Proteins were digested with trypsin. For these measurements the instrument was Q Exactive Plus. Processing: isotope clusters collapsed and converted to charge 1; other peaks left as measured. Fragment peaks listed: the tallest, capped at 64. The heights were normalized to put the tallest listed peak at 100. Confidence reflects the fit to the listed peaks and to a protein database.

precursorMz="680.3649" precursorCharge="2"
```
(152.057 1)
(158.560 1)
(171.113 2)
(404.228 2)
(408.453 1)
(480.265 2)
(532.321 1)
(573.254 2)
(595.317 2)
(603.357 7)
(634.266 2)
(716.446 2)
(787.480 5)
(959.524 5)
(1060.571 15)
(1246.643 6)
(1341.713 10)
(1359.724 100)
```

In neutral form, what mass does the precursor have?
Take the m/z, subtract 1.00728, multiply what remains by 2, and you get 1358.715 Da.

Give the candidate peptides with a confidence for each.
LGETGDAIAKQTR (prob. 0.99)

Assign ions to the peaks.
y3 = 404.228 | y4 = 532.321 | y5 = 603.357 | y6 = 716.446 | y7 = 787.480 | y9 = 959.524 | y9++ = 480.265 | y10 = 1060.571 | y11++ = 595.317 | y12 = 1246.643 | b2 = 171.113 | b6 = 573.254 | precursor = 1359.724